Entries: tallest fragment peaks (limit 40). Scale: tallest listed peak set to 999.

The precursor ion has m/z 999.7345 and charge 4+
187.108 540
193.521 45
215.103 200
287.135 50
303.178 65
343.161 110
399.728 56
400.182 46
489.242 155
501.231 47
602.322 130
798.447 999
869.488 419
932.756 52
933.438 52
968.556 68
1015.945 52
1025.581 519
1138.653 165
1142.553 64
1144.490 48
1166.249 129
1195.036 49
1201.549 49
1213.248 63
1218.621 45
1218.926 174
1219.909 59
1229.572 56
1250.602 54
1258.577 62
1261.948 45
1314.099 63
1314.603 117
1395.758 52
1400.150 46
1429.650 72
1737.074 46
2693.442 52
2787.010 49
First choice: DVQGTAGSLDEEEEEEERFHTVLEQLGVAPVLGKQR via the M+1 peak
ID confidence: tentative
Could also be: DVQGTAGSLDEEEEEEERFHTVLEQ(deam)LGVAPVLGKQR, doubtful
Precursor neutral mass: 3994.909 Da (M+1 peak)
Annotated peaks (best match): 187.11 a2+, 215.10 b2+, 287.14 QGT internal, 303.18 y2+, 343.16 b3+, 400.18 b4+, 501.23 b5+, 1144.49 b20++, 1429.65 b25++

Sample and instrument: The sample was sourced from Homo sapiens. These are HCD spectra.